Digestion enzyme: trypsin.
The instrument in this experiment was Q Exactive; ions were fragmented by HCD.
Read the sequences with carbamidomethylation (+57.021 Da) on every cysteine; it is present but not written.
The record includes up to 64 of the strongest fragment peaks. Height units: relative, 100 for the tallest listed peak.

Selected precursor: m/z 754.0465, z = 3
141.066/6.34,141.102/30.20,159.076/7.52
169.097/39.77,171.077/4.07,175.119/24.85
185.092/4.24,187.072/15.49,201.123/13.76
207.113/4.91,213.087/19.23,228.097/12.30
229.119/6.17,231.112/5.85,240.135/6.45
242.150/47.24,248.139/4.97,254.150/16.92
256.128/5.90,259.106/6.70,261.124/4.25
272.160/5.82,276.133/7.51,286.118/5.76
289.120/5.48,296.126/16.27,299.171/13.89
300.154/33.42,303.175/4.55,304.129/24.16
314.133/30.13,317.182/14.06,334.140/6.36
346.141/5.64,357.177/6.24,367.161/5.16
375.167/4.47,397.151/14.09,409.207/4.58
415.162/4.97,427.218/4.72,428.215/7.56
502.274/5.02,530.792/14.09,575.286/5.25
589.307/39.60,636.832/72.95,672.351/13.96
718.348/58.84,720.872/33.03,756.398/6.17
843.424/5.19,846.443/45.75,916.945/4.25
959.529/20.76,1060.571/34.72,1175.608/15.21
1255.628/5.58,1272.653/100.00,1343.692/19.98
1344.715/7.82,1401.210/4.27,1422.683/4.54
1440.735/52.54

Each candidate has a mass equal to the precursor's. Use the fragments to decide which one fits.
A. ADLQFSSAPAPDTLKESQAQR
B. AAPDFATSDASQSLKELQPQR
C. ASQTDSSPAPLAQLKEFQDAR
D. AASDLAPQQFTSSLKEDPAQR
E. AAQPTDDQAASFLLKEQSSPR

Answer: A, ADLQFSSAPAPDTLKESQAQR. For the b and y ions, the match counts are 22 for A, 3 for B, 2 for C, 3 for D and 1 for E.

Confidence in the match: near certain
Ion assignments: internal AP-CO at 141.10; a2 at 159.08; internal AP at 169.10; y1 at 175.12; internal PD-CO at 185.09; b2 at 187.07; internal DL-CO at 201.12; internal PD at 213.09; internal DL at 229.12; internal APA at 240.14; internal LQ at 242.15; internal QF-CO at 248.14; internal SAP at 256.13; a3 at 272.16; internal QF at 276.13; internal PDT-H2O at 296.13; b3 at 300.15; y2 at 303.18; internal PDT at 314.13; internal DLQ at 357.18; internal PDTL at 427.22; b4 at 428.22; y4 at 502.27; y9++ at 530.79; b5 at 575.29; y5 at 589.31; y11++ at 636.83; y12++ at 672.35; y6 at 718.35; y13++ at 720.87; y14++ at 756.40; y16++ at 843.42; y7 at 846.44; y8 at 959.53; y9 at 1060.57; y10 at 1175.61; y11-NH3 at 1255.63; y11 at 1272.65; y12 at 1343.69; y13 at 1440.74